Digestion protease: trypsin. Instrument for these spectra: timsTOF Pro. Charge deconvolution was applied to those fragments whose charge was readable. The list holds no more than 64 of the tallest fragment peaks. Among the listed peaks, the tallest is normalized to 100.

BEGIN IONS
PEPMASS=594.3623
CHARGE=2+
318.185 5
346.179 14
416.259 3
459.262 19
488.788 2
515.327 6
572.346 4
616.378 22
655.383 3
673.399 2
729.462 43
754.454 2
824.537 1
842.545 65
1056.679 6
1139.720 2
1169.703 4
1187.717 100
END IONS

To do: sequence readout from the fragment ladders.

The precursor ion (m/z 594.3623, charge 2+) has a neutral mass of 1186.710 Da.

Starting from water plus a proton (19.018), the y series reads from the C-terminus:
y? 416.259: +397.241 = residues not identified by this step
y? 515.327: +99.068 = V
y? 616.378: +101.051 = T
y? 729.462: +113.084 = L/I
y? 842.545: +113.083 = L/I
y? 1056.679: +214.134 = a gap that fits L/I + T (order open)
From the last y ion to the whole peptide (MH+): 131.04 = M

b ions: N-terminus first, starting mass one proton (1.007):
b? 346.179: +345.172 = residues not identified by this step
b? 459.262: +113.083 = L/I
b? 572.346: +113.084 = L/I
b? 673.399: +101.053 = T

What the steps support is M[214.134 Da]LLTV[397.241 Da]; they leave the rest open. Leu and Ile weigh the same, so both are written L.

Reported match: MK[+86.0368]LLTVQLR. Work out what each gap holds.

K[+86.0368] accounts for the 214.134 gap (calc. 214.132).
QLR accounts for the 397.241 gap (calc. 397.244).
The peptide's calculated mass is 1186.711 Da.

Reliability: 90%
Ions assigned: 416.259 [y3], 515.327 [y4], 616.378 [y5], 729.462 [y6], 842.545 [y7], 1056.679 [y8], 346.179 [b2], 459.262 [b3], 572.346 [b4], 673.399 [b5], 824.537 [y7-H2O], 655.383 [b5-H2O], 754.454 [b6-H2O], 318.185 [a2], 1187.717 [prec]